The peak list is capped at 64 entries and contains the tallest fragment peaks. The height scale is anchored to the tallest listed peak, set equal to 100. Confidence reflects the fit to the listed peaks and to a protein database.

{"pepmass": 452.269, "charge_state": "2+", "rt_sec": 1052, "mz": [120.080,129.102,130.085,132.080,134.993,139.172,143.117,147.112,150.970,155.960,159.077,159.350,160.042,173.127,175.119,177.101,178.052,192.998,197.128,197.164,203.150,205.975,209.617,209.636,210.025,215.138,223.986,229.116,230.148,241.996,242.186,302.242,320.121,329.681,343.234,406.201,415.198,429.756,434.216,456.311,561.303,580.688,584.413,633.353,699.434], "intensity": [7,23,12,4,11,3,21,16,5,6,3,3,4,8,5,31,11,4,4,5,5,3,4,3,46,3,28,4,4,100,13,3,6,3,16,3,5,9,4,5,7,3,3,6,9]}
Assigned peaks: imm(F) (120.080); y1-H2O (129.102); y1-NH3 (130.085); y1 (147.112); a1 (177.101); b2 (320.121); b5^2+ (329.681); y3 (343.234); y4 (456.311); b4 (561.303); y5 (584.413); y6 (699.434)
Putative peptide: [Carbamidomethyl]-FDKLPVK (80%)
Precursor neutral mass: 902.523 Da

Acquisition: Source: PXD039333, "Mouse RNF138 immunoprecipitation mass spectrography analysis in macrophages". The sample was taken from Mus musculus. The sample: strain: RAW264.7; material: macrophage cells; extract: co-immunoprecipitate, in-gel tryptic digest. Proteins were subjected to digestion with trypsin. Instrument: Q Exactive HF; fragmentation: HCD.